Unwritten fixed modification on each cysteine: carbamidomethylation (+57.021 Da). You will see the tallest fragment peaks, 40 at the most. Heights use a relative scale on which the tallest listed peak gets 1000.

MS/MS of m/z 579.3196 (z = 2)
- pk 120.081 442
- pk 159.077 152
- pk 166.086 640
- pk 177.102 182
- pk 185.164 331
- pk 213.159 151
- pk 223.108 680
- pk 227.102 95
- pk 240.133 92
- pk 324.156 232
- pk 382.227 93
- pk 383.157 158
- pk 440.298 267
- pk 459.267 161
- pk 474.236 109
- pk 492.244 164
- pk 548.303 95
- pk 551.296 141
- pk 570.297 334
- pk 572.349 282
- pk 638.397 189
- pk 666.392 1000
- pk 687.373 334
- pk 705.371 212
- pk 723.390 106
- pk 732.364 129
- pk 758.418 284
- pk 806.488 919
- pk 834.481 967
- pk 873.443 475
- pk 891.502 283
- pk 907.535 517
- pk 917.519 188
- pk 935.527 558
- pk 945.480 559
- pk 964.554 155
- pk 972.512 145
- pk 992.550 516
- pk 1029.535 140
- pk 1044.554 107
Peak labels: 666.392 b6+, 834.481 b8+, 806.488 a8+, 223.108 y2+, 166.086 y1+, 945.480 y9+, 935.527 b9+, 907.535 a9+, 992.550 b10+, 120.081 imm(F), 185.164 a2+, 440.298 b4+, 324.156 y3+, 638.397 a6+, 917.519 b9-H2O+, 492.244 y5+, 459.267 b9-H2O++, 964.554 a10+, 159.077 TG internal, 213.159 b2+, 474.236 y5-H2O+, 1044.554 y10+, 227.102 PE internal, 382.227 b7++
ID: LVARPEPATGF
Conf.: 99%
Modifications: none | Monoisotopic mass: 1156.6241 Da | Error: +0.5 ppm | Intensity explained: 73% | Bonds covered: 8 of 10 | Measured neutral mass: 1156.625 Da | Order not shown by the fragments: A3-R4, P5-E6

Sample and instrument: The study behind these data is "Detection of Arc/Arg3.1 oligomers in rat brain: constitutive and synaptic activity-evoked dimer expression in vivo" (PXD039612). Sample species: Rattus norvegicus. Enzyme: trypsin. Instrument: Orbitrap Exploris 480; fragmentation: HCD.